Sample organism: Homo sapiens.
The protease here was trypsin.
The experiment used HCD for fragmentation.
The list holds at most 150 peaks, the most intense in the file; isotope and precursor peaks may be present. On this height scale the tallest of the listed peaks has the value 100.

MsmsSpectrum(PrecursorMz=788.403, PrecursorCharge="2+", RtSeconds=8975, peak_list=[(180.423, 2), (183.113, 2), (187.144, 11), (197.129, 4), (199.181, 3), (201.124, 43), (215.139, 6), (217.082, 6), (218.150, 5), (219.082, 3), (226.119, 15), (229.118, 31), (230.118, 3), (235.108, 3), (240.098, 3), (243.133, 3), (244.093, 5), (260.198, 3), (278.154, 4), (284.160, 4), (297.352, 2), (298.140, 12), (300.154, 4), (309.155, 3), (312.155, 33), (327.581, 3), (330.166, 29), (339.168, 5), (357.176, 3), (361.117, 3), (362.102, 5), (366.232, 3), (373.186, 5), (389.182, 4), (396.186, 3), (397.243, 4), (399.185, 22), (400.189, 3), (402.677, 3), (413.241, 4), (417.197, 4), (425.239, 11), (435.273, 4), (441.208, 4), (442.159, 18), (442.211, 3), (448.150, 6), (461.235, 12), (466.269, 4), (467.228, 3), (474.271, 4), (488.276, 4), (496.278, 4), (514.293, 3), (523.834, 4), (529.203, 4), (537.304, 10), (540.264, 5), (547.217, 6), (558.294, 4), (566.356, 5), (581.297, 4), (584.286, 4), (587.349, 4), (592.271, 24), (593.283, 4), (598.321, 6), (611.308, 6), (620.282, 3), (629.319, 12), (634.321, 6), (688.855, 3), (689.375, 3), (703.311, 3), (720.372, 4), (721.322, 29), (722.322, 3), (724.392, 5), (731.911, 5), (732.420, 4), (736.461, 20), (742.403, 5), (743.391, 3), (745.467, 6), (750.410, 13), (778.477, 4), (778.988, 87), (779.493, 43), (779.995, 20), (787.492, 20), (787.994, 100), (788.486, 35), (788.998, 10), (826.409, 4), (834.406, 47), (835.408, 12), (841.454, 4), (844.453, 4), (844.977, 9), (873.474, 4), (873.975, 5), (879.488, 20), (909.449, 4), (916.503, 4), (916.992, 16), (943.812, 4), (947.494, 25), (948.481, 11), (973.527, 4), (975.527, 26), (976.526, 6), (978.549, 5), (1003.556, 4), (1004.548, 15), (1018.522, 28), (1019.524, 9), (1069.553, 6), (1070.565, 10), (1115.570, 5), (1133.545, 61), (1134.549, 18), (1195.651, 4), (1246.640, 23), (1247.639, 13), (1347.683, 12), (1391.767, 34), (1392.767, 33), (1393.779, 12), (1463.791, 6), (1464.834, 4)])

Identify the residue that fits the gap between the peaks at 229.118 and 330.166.
Gap of 101.048 observed, consistent with residue mass 101.048 for threonine (T).

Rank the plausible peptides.
DLTLDALLEMNEAK, probability 99%

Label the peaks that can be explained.
218.150 → y2
461.235 → y4
592.271 → y5
721.322 → y6
834.406 → y7
947.494 → y8
1018.522 → y9
1133.545 → y10
1246.640 → y11
1347.683 → y12
229.118 → b2
330.166 → b3
629.319 → b6
742.403 → b7
1115.570 → b10
703.311 → y6-H2O
312.155 → b3-H2O
425.239 → b4-H2O
540.264 → b5-H2O
611.308 → b6-H2O
724.392 → b7-H2O
201.124 → a2
187.144 → internal-LT-CO
197.129 → internal-LT-H2O
215.139 → internal-LT
243.133 → internal-LE
244.093 → internal-NE
300.154 → internal-LDA
413.241 → internal-LDAL
722.322 → y6 M+1
835.408 → y7 M+1
1019.524 → y9 M+1
1134.549 → y10 M+1
1247.639 → y11 M+1

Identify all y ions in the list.
y2, y4, y5, y6, y7, y8, y9, y10, y11 and y12.

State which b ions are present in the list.
b2, b3, b6, b7 and b10.

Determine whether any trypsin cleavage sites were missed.
Missed sites: 0.